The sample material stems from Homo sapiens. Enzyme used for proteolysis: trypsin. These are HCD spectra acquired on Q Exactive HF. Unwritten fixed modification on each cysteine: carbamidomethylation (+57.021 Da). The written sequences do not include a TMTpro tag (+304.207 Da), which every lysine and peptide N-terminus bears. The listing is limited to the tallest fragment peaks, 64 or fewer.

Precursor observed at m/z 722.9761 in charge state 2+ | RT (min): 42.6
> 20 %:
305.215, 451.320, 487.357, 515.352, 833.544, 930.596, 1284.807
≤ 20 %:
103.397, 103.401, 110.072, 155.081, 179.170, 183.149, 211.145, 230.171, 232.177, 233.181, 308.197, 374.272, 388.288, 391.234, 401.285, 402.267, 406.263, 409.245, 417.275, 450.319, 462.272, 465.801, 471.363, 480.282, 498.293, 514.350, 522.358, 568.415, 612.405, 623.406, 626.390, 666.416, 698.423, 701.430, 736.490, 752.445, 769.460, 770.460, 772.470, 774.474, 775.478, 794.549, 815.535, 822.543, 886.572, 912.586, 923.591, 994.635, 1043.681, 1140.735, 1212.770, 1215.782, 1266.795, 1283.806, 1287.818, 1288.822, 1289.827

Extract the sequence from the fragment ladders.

The precursor at m/z 722.9761 with charge 2+ has a neutral mass of 1443.938 Da.

y-ion series, C-terminus onward, starting at 19.018 (water plus a proton):
y1 451.320: +432.302 = K(+304.21)
y2 522.358: +71.038 = A
y3 623.406: +101.048 = T
y4 736.490: +113.084 = L/I
y5 833.544: +97.054 = P
y6 930.596: +97.052 = P
y7 1043.681: +113.085 = L/I
From the final y ion to the whole peptide (MH+): 401.26 = P with the terminal +304.21

b ions read from the N-terminal end; the starting point is a proton (1.007):
b1 402.267: +401.260 = P with the terminal +304.21
b2 515.352: +113.085 = L/I
b3 612.405: +97.053 = P
b5 822.543: +210.138 = a gap consistent with L/I + P
b6 923.591: +101.048 = T
b7 994.635: +71.044 = A
The last b ion falls 432.30 short of MH+ minus water, which corresponds to K(+304.21)

Peptide: PLPPLTAK | calculated mass: 1443.931 Da. Caveat: nothing in these steps tells L from I.

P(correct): 0.99
Labelled peaks: internal LP-CO = 183.15; internal LP = 211.15; tag ion = 305.22; internal LPP = 308.20; a(1) = 374.27; b(1) = 402.27; internal PPLT = 409.25; y(5) 2+ = 417.28; y(1) = 451.32; y(6) 2+ = 465.80; internal PPLTA = 480.28; a(2) = 487.36; b(2) = 515.35; y(2) = 522.36; b(3) = 612.41; y(3) = 623.41; y(4) = 736.49; a(5) = 794.55; y(5)-H2O = 815.54; b(5) = 822.54; y(5) = 833.54; y(6)-H2O = 912.59; b(6) = 923.59; y(6) = 930.60; b(7) = 994.64; y(7) = 1043.68